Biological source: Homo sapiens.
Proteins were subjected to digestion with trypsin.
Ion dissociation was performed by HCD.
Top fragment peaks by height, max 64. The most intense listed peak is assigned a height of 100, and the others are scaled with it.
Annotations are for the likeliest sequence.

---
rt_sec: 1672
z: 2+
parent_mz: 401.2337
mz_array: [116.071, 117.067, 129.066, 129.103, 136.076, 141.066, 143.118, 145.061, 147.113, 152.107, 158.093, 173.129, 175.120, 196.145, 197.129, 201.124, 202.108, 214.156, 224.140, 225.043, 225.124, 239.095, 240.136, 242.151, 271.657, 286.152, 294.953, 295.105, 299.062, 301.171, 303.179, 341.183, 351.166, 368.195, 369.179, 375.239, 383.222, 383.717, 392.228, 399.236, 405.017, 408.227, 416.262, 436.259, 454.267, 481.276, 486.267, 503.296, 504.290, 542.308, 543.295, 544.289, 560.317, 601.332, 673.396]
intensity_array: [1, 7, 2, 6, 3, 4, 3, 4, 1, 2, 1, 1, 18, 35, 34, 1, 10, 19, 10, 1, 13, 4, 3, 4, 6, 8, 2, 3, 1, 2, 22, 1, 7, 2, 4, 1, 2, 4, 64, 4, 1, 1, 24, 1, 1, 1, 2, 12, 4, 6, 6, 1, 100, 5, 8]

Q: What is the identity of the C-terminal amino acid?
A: Arginine, written R.

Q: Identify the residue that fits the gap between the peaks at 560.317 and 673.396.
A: The match is leucine or isoleucine (L/I): gap 113.079, residue mass 113.084.

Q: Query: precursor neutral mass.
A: 800.453 Da, i.e. (m/z − 1.00728) × 2.

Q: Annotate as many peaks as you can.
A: 175.12 y1 +R; 303.18 y2 +Q; 416.26 y3 +L; 503.30 y4 +S; 560.32 y5 +G; 673.40 y6 +L; 242.15 b2 +QL; 158.09 y1-NH3; 286.15 y2-NH3; 399.24 y3-NH3; 486.27 y4-NH3; 542.31 y5-H2O; 543.30 y5-NH3; 271.66 y5-H2O^2; 224.14 b2-H2O; 225.12 b2-NH3; 368.20 b4-H2O; 369.18 b4-NH3; 481.28 b5-H2O; 214.16 a2; 392.23 prec-H2O^2; 117.07 internal GS-CO; 145.06 internal GS; 173.13 internal SL-CO; 201.12 internal SL

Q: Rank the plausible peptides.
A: QLGSLQR
Probability: 99%

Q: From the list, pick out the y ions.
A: y1, y2, y3, y4, y5 and y6.

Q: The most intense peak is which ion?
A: The signal at m/z 560.317 is annotated y5: the last 5 residues (GSLQR), charge 1+.